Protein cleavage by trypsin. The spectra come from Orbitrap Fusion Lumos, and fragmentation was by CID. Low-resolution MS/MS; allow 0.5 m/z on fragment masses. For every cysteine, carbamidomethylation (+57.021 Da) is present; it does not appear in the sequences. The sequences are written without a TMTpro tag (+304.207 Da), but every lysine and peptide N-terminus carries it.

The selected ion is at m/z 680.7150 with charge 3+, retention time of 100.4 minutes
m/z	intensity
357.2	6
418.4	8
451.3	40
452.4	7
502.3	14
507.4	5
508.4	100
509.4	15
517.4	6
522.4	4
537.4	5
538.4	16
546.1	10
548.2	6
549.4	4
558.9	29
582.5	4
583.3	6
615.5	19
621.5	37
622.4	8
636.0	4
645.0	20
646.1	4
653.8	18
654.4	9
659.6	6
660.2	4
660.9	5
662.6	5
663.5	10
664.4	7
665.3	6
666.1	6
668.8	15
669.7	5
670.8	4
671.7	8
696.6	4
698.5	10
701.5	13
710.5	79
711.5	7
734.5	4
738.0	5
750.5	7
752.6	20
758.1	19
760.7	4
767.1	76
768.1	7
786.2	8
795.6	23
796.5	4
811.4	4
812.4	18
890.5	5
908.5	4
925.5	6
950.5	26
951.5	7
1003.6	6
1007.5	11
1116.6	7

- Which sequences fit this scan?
  1) LSCDGLGPSDLLGK [confident]

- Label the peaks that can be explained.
  418.4 b1 | 451.3 y1 | 452.4 y1 13C | 508.4 y2 | 509.4 y2 13C | 517.4 y7(2+) | 546.1 y8(2+) | 621.5 y3 | 622.4 y3 13C | 645.0 b10-H2O(2+) | 653.8 b10(2+) | 701.5 b11-H2O(2+) | 710.5 b11(2+) | 734.5 y4 | 758.1 b12-H2O(2+) | 767.1 b12(2+) | 795.6 b13(2+) | 950.5 b6 | 951.5 b6 13C | 1007.5 b7

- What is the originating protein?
  cGMP-dependent 3',5'-cyclic phosphodiesterase (Pde2a, Q01062), residues 108 to 121.

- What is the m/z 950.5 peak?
  The ion b6 gives the peak at m/z 950.5; it corresponds to the first 6 residues (LSCDGL), charge 1+.